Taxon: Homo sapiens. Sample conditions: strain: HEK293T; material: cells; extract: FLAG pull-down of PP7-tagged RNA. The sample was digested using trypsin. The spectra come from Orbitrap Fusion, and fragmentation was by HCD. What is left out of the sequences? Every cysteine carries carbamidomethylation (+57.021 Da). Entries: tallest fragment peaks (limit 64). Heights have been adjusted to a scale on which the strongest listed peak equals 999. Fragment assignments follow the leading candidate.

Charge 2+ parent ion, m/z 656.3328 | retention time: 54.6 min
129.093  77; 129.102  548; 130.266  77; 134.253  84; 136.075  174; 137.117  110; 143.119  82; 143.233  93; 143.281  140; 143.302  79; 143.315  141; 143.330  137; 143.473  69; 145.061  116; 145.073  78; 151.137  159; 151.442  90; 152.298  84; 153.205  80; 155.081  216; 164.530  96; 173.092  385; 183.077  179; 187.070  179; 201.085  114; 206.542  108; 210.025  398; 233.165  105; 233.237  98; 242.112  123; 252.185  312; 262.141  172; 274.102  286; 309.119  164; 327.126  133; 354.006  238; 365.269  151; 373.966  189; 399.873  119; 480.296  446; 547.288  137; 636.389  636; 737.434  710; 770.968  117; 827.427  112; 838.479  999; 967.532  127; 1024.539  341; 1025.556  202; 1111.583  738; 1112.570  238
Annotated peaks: 151.137: y1 +K(+4) | 252.185: y2 +T | 365.269: y3 +I | 480.296: y4 +D | 636.389: y6 +GV | 737.434: y7 +T | 838.479: y8 +T | 967.532: y9 +E | 1024.539: y10 +G | 1111.583: y11 +S | 201.085: b2 +EA | 547.288: y11-H2O^2+ | 183.077: b2-H2O | 327.126: b4-H2O | 173.092: a2 | 145.061: SG internal | 187.070: GE internal | 274.102: SGE internal
First choice: EASGETTGVDITK(+4)
P(correct): 99%
Mods: a SILAC label on K13
Molecular formula: C53H86[2H]4N14O24
Monoisotopic mass: 1310.6503 Da
Precursor mass error: +0.5 ppm
Share of listed intensity explained: 56%
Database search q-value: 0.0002
Protein's organism: Homo sapiens
Observed mass: 1310.651 Da